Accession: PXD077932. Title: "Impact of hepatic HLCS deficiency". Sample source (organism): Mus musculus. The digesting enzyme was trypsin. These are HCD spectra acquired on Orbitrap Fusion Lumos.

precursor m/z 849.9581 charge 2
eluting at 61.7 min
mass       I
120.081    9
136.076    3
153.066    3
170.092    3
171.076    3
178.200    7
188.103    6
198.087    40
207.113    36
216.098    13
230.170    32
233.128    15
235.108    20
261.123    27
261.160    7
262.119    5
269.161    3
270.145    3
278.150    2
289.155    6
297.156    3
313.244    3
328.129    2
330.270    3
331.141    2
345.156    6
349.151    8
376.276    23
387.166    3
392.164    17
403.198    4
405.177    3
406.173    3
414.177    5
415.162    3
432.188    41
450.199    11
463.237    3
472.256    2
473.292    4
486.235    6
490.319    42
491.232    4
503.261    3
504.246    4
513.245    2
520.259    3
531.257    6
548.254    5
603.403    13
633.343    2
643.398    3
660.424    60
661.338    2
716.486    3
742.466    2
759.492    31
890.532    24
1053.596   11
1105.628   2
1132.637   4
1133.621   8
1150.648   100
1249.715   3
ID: SFNTVPYMVGINK[TMT6plex]
Certainty: secure, 99%
Other contenders: none
Elemental formula: C75[13C]4H124N17[15N]O21S
Bond coverage: 11 of 12
From protein: Liver carboxylesterase 1 (Ces1, Q8VCC2)
Location: 339-351
Neutral mass: 1697.902 Da
Order not fixed by the main ion series: S1-F2
Fragment ions: 120.081 imm F | 136.076 imm Y | 188.103 internal NT-CO | 198.087 internal NT-H2O | 207.113 a(2) | 216.098 internal NT | 230.170 cleaved tag | 233.128 internal PY-CO | 235.108 b(2) | 261.123 internal PY | 262.119 internal FN | 331.141 b(3)-H2O | 349.151 b(3) | 376.276 y(1) | 392.164 internal PYM | 432.188 b(4)-H2O | 450.199 b(4) | 473.292 y(2)-NH3 | 490.319 y(2) | 491.232 internal VPYM | 531.257 b(5)-H2O | 548.254 internal PYMVG | 603.403 y(3) | 643.398 y(4)-NH3 | 660.424 y(4) | 661.338 internal PYMVGI | 742.466 y(5)-NH3 | 759.492 y(5) | 890.532 y(6) | 1053.596 y(7) | 1133.621 y(8)-NH3 | 1150.648 y(8) | 1249.715 y(9)